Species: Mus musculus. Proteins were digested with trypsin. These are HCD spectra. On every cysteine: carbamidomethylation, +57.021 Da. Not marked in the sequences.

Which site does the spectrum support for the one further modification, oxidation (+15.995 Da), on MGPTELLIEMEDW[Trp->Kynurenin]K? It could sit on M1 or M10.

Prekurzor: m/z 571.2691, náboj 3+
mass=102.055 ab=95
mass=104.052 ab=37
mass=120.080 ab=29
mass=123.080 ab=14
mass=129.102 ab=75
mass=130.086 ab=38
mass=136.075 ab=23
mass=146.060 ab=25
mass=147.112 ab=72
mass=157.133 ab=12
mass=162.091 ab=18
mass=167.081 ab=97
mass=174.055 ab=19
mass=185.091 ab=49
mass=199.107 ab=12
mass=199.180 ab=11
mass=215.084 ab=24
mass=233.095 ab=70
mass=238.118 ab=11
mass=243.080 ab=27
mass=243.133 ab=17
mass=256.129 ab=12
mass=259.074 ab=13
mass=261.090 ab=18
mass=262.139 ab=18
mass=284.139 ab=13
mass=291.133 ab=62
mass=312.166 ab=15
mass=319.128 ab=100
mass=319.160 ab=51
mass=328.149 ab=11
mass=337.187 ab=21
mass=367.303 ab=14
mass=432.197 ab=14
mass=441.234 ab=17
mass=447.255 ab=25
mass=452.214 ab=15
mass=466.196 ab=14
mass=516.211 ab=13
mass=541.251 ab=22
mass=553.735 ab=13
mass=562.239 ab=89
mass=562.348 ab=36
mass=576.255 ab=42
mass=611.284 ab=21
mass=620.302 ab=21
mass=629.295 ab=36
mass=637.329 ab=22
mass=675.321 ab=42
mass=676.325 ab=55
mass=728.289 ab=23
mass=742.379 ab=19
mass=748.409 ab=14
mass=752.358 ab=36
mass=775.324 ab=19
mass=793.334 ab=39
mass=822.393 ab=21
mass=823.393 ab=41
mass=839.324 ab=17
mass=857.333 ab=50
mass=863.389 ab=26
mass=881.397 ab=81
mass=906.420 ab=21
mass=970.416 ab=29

Supporting ion data: b6+ at 629.295, y6+ at 857.333 and y7+ at 970.416. Fit: M10, not M1. The residue carrying it is M10: MGPTELLIEM[Oxidation]EDW[Trp->Kynurenin]K.

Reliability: highly likely, 90%
Assigned peaks: 102.055 = imm E, 129.102 = y1-H2O+, 147.112 = y1+, 291.133 = y4++, 857.333 = y6+, 793.334 = y6-CH4SO+, 130.086 = y1-NH3+, 104.052 = imm M, 629.295 = b6+, 970.416 = y7+, 728.289 = y5+, 611.284 = b6-H2O+, 337.187 = y2+, 906.420 = y7-CH4SO+, 742.379 = b7+, 839.324 = y6-H2O+, 441.234 = int. PTEL, 452.214 = y3+, 516.211 = b5+, 256.129 = int. GPT, 328.149 = int. PTE, 238.118 = int. GPT-H2O